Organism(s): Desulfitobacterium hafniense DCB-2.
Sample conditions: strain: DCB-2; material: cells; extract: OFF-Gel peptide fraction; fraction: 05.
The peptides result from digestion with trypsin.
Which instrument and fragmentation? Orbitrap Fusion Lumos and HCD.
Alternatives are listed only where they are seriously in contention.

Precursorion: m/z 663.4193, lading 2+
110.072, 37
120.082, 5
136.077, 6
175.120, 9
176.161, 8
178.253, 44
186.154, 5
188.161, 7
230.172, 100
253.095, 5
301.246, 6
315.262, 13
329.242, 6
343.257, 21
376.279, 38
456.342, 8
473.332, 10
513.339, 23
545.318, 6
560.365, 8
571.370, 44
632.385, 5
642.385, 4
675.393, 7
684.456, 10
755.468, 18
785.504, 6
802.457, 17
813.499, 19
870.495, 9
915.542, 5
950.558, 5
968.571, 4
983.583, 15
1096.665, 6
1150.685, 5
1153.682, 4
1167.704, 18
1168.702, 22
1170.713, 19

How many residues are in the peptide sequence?
The peptide has 7 residues.

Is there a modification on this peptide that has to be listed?
Yes, modified as follows: a TMT 6/10/11-plex tag on the N-terminus and a TMT 6/10/11-plex tag on K7.

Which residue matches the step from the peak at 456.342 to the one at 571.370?
The step is 115.028; aspartate (D) has residue mass 115.027 and matches it.

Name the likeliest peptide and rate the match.
[+229.1629]-ILDLEHK[+229.1629], 0.99

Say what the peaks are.
110.072 [H immonium]; 230.172 [cleaved tag]; 315.262 [a1+]; 343.257 [b1+]; 376.279 [y1+]; 456.342 [b2+]; 513.339 [y2+]; 571.370 [b3+]; 642.385 [y3+]; 684.456 [b4+]; 755.468 [y4+]; 785.504 [a5+]; 813.499 [b5+]; 870.495 [y5+]; 950.558 [b6+]; 983.583 [y6+]

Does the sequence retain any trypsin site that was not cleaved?
No, none.

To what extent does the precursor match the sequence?
From the calculated m/z, 663.4133, an error of +9.1 ppm follows.

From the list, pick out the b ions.
b1, b2, b3, b4, b5 and b6.

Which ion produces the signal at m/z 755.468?
You are looking at y4+ at m/z 755.468, which corresponds to the last 4 residues (LEHK), charge 1+.